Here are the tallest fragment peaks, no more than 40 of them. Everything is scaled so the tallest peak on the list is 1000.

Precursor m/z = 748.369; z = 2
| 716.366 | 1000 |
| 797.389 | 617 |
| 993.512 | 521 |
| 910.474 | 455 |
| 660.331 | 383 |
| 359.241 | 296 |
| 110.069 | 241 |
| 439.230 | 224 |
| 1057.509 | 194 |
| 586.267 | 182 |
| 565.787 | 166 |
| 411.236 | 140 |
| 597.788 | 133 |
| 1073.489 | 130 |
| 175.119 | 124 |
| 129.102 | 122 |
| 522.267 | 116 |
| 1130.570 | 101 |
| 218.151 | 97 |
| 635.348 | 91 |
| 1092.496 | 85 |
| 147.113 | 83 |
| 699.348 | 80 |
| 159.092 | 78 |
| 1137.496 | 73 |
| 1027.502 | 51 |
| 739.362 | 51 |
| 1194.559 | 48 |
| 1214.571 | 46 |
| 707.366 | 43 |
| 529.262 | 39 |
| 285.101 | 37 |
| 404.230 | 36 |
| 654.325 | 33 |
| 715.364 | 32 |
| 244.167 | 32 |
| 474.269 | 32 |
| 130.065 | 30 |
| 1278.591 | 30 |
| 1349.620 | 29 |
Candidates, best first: {"TSLHM[+15.9949]IHGEDIAR": 0.99}
Formula: C62H102N20O21S | Theoretical neutral mass: 1494.7249 Da | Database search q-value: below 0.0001 | Protein's organism: Sordaria macrospora | Order not shown by the fragments: T1-S2, G8-E9, I11-A12
Fragment ions: parent-64^2+ 716.37 | y7 797.39 | y9-64 993.51 | y8 910.47 | y6 660.33 | y3 359.24 | immonium H 110.07 | b4 439.23 | y9 1057.51 | b5 586.27 | y10-64^2+ 565.79 | a4 411.24 | y10^2+ 597.79 | y1 175.12 | b5-64 522.27 | y10-64 1130.57 | b6-64 635.35 | b6 699.35 | b10 1137.50 | parent-18^2+ 739.36 | y10 1194.56 | y9^2+ 529.26 | int(HM[+15.9949]) 285.10 | y11^2+ 654.33 | y4 474.27

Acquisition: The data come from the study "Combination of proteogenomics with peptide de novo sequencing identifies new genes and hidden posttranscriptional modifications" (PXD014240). Derived from Sordaria macrospora. Sample details: strain: R19027 (wild type); genotype: wild type; genome: PRJNA391581; material: mycelium; time: 7 days; medium: BMM liquid medium; method: trypsin digestion, pH 8. Protein digestion was performed with trypsin.